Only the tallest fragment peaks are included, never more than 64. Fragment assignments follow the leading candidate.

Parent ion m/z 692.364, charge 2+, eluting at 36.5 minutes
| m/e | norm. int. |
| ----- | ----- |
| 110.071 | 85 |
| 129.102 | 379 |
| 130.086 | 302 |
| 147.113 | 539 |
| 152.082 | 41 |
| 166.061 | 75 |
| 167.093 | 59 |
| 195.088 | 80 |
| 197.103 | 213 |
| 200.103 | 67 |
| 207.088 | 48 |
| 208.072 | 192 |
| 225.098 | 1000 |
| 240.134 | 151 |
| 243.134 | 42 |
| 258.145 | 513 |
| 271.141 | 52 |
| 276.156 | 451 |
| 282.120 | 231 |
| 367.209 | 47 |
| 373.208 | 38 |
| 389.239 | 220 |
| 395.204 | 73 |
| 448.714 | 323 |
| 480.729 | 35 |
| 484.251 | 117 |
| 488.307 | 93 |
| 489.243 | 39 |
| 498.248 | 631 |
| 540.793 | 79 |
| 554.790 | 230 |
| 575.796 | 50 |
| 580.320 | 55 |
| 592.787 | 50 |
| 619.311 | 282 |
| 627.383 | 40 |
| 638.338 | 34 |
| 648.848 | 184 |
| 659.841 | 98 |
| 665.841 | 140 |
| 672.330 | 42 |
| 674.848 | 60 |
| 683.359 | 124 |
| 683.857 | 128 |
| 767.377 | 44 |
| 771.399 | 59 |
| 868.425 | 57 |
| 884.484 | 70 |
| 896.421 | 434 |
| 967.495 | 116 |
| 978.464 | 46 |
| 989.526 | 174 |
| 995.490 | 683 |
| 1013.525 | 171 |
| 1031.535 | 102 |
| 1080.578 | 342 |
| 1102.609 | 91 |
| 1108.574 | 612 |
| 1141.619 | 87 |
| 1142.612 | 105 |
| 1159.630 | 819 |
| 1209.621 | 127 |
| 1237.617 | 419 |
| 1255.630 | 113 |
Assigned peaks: 147.113 (y1), 276.156 (y2), 389.239 (y3), 488.307 (y4), 989.526 (y8), 1102.609 (y9), 1159.630 (y10), 580.320 (y10 2+), 648.848 (y11 2+), 225.098 (b2), 282.120 (b3), 395.204 (b4), 638.338 (b6), 767.377 (b7), 896.421 (b8), 448.714 (b8 2+), 995.490 (b9), 498.248 (b9 2+), 1108.574 (b10), 554.790 (b10 2+), 1237.617 (b11), 619.311 (b11 2+), 129.102 (y1-H2O), 130.086 (y1-NH3), 258.145 (y2-H2O), 884.484 (y7-H2O), 1141.619 (y10-H2O), 1142.612 (y10-NH3), 207.088 (b2-H2O), 978.464 (b9-NH3), 489.243 (b9-H2O 2+), 197.103 (a2), 367.209 (a4), 868.425 (a8), 967.495 (a9), 1080.578 (a10), 1209.621 (a11), 683.359 (p-H2O 2+), 683.857 (p-NH3 2+), 167.093 (int HG-CO), 195.088 (int HG), 243.134 (int IE), 110.071 (imm. H)
Top hit: SHGISREEVIEK - 99%
Modifications: none | Formula: C58H98N18O21 | Monoisotopic mass: 1382.7154 Da | Bonds covered: 10 of 11 | Measured neutral mass: 1382.713 Da | Peptide ends: one end was not made by the enzyme

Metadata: The enzyme used for digestion was trypsin. These are HCD spectra acquired on Orbitrap Exploris 480.